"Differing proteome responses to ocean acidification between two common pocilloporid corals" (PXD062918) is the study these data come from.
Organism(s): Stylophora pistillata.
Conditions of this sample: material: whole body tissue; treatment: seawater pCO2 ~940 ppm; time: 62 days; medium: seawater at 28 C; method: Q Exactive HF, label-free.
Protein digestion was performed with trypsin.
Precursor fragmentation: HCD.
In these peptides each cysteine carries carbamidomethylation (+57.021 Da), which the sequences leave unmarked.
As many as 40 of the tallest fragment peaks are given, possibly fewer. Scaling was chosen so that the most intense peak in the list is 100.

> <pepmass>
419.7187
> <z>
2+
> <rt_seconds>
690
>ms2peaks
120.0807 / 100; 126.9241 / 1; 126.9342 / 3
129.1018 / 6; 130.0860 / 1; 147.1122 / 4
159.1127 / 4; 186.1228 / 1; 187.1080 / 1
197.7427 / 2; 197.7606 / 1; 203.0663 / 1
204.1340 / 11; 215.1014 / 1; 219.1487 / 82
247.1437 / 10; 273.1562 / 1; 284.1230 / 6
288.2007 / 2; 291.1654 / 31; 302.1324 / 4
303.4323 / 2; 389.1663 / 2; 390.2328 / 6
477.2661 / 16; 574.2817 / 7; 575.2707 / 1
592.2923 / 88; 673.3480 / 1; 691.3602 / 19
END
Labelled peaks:
120.0807  F immonium
129.1018  y1-H2O
130.0860  y1-NH3
147.1122  y1
186.1228  y2-H2O
187.1080  y2-NH3
203.0663  DS internal
204.1340  y2
215.1014  VD internal
219.1487  a2
247.1437  b2
273.1562  y3-H2O
284.1230  VDS-H2O internal
291.1654  y3
302.1324  VDS internal
389.1663  DSVS internal
390.2328  y4
477.2661  y5
574.2817  y6-H2O
575.2707  y6-NH3
592.2923  y6
673.3480  y7-H2O
691.3602  y7
Sequence: FVDSVSGK [99%]
Mods: none
Elemental formula: C37H59N9O13
Calculated mass: 837.4232 Da
Intensity explained: 96%
Protein: Aldehyde dehydrogenase X, mitochondrial (Aldh1b1, A0A2B4RHI1)
Organism: Stylophora pistillata
Residues the ladder does not order: none